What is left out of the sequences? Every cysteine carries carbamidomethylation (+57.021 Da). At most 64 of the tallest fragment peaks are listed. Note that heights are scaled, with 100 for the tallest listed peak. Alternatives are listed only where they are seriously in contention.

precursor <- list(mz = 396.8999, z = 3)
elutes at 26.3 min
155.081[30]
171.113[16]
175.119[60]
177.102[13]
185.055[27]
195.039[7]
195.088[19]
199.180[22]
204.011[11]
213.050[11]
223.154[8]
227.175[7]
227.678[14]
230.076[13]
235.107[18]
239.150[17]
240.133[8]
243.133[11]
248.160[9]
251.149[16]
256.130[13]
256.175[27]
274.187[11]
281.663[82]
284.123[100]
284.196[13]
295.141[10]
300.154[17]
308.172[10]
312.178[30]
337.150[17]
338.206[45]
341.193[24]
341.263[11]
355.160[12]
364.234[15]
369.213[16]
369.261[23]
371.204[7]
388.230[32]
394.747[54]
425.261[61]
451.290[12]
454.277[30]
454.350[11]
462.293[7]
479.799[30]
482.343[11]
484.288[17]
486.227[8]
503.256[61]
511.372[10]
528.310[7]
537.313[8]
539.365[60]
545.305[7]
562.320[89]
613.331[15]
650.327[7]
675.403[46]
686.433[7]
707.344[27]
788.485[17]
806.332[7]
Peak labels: 175.119: y1+; 239.150: b2-NH3+; 256.175: b2+; 274.187: y2+; 284.196: internal-IIG; 341.263: a3+; 369.261: b3+; 371.204: y3-NH3+; 388.230: y3+; 454.350: a4+; 482.343: b4+; 486.227: y4-NH3+; 503.256: y4+; 511.372: a5+; 539.365: b5+; 545.305: y9++; 650.327: y5+; 686.433: b6+; 707.344: y6+
Ranking: {"VRIIGFDNVR": "99%"}
Formula: C53H89N17O14 | Precursor error: +0.3 ppm | Intensity explained: 28% | Cleavages seen: 9 of 9 | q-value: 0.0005 | Measured neutral mass: 1187.678 Da | Order not shown by the fragments: none

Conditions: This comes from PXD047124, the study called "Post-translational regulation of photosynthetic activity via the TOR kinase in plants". Sample species: Nicotiana benthamiana. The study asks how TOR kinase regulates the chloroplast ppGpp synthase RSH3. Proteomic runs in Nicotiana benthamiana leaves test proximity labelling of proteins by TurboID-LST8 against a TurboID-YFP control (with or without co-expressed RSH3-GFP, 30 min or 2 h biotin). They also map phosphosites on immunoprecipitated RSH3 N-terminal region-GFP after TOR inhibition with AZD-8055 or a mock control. Sample details: material: leaf. The digest was prepared with trypsin. MS instrument: Q Exactive | fragmentation: HCD.